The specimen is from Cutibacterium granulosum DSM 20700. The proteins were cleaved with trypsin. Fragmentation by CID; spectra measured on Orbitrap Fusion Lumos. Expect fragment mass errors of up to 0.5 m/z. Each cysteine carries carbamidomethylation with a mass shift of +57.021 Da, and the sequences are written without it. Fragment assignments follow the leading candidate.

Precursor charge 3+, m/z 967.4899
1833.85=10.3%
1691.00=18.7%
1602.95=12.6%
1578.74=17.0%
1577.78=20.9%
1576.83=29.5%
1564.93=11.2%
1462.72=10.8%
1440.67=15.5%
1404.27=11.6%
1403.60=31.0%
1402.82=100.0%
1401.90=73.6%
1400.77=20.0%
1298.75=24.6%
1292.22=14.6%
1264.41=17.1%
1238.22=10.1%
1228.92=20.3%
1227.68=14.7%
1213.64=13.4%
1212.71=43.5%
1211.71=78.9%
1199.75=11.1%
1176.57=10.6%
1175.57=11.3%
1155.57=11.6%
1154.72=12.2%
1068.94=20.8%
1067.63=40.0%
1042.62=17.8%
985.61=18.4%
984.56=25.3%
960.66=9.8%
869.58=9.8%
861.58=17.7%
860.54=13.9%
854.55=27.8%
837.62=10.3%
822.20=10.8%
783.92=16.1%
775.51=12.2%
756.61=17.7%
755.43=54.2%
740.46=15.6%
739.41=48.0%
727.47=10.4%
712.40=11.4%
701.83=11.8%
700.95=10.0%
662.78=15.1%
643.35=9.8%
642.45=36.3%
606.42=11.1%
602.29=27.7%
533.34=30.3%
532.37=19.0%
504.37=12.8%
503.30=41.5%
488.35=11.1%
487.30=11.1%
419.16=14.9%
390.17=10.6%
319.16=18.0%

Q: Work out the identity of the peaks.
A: y3 at 319.16 | y4 at 390.17 | y5 at 503.30 | y6 at 602.29 | y7 at 739.41 | y8 at 854.55 | y11 at 1067.63 | y12 at 1154.72 | y13 at 1211.71 | y13++ at 606.42 | y14++ at 662.78 | y16 at 1602.95 | y17++ at 837.62 | b5 at 642.45 | b6 at 755.43 | b8 at 869.58 | b9 at 984.56 | b11 at 1227.68 | b12 at 1298.75 | b14 at 1576.83 | b17 at 1833.85 | b23++ at 1199.75 | b25+++ at 861.58 | a6 at 727.47 | y5 iso1 at 504.37 | b5 iso1 at 643.35 | y7 iso1 at 740.46 | b6 iso1 at 756.61 | b9 iso1 at 985.61 | y13 iso1 at 1212.71 | b14 iso1 at 1577.78

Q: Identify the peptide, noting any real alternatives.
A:
- RSVWIIGGDGWAYDIGSGGVDHVLASGR (99%)

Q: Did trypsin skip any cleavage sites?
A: Count: 1. Location: after R1.

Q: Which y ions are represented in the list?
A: y3, y4, y5, y6, y7, y8, y11, y12, y13, y14, y16 and y17.

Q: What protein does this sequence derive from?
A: Pyruvate-flavodoxin oxidoreductase (L860_08700, A0A9X5R0A4), residues 966 to 993; it is shared, with other genes numbering 1.